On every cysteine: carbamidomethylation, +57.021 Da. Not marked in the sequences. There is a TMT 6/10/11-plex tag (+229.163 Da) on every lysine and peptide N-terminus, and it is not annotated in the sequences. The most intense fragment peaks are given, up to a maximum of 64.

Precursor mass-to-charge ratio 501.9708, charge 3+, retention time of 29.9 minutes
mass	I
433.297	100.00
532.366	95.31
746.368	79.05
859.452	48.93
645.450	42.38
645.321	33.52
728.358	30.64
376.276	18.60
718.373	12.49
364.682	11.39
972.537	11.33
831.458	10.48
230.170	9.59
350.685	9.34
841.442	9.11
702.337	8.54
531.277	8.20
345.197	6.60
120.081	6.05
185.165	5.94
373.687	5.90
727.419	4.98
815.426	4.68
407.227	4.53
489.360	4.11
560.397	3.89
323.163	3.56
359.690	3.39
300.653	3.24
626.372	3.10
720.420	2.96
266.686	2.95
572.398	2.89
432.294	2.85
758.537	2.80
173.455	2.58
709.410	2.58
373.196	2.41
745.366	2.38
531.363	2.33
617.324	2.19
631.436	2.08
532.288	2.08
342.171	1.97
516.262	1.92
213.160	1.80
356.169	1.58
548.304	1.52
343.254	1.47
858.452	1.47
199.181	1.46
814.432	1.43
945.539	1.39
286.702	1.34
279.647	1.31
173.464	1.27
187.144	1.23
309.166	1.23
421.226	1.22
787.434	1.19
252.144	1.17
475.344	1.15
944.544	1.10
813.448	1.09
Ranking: {"DWNTLIVGK": "99%"}
Modifications: only the fixed ones
Monoisotopic mass: 1502.8863 Da
Cleavages seen: 8 of 8
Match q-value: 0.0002
Protein match: Protein arginine N-methyltransferase 5 (PRMT5, O14744)
Residues: 77-85
Neutral mass: 1502.891 Da
Residues the ladder does not order: none
Fragment ions: int IV-CO 185.165 | int IV 213.160 | cleaved tag 230.170 | y3(2+) 266.686 | b1 345.197 | y1 376.276 | y2 433.297 | b2 531.277 | y3 532.366 | a3 617.324 | b3 645.321 | y4 645.450 | a4 718.373 | b4-H2O 728.358 | b4 746.368 | y5 758.537 | a5 831.458 | b5-H2O 841.442 | b5 859.452 | a6 944.544 | b6 972.537

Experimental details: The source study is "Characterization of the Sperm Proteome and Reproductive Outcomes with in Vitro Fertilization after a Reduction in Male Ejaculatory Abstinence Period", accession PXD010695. The material is from Homo sapiens. Sample conditions: material: sperm from semen; clinical group: normal. Digestion of the proteins employed trypsin. MS/MS on Orbitrap Fusion, fragmentation by HCD.